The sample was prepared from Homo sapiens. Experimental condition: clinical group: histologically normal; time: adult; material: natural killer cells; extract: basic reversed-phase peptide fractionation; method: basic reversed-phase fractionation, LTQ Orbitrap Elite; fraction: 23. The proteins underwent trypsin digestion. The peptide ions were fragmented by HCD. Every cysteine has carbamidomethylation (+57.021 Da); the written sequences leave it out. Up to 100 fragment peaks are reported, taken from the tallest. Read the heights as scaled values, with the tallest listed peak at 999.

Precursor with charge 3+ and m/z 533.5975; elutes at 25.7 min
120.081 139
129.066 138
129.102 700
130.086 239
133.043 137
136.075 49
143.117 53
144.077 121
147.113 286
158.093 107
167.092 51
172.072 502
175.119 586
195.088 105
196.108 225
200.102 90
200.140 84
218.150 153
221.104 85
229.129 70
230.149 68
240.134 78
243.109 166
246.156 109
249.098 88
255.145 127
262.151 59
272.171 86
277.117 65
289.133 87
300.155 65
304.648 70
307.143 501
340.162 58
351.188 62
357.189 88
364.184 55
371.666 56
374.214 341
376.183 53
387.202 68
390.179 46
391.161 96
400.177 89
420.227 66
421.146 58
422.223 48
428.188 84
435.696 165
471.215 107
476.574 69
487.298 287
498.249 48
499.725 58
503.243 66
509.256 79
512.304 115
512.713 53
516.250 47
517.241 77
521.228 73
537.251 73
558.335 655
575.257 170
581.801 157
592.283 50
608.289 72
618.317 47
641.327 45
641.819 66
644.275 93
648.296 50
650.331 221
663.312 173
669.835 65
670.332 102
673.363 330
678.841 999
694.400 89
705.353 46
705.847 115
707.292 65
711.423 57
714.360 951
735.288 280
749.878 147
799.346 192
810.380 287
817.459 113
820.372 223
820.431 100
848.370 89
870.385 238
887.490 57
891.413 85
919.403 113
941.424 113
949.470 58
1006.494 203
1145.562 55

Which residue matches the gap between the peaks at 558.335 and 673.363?
The gap is 115.028, which matches aspartate (D), residue mass 115.027.

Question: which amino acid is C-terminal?
Residue: arginine (R).

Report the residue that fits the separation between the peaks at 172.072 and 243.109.
Delta = 71.037; match: alanine (A) (residue mass 71.037).

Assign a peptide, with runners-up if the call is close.
(+43.01)-GAAGHRGEFDALQAR, probability 0.99

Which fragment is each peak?
120.08: F immonium
129.07: int AG
144.08: a2+
158.09: y1-NH3+
167.09: int GH-CO
172.07: b2+
175.12: y1+
195.09: int GH
200.10: int QA
229.13: y2-NH3+
243.11: b3+
246.16: y2+
277.12: int EF
300.16: int DAL
351.19: int GHR
357.19: y3-NH3+
374.21: y3+
390.18: b8++
422.22: int AGHR
476.57: y13+++
487.30: y4+
512.71: b10-NH3++
521.23: b10++
558.34: y5+
581.80: y10++
641.33: y11-H2O++
641.82: y11-NH3++
650.33: y11++
669.84: y12-H2O++
670.33: y12-NH3++
673.36: y6+
678.84: y12++
705.35: y13-H2O++
705.85: y13-NH3++
714.36: y13++
749.88: y14++
820.43: y7+
949.47: y8+
1006.49: y9+
1145.56: y10-NH3+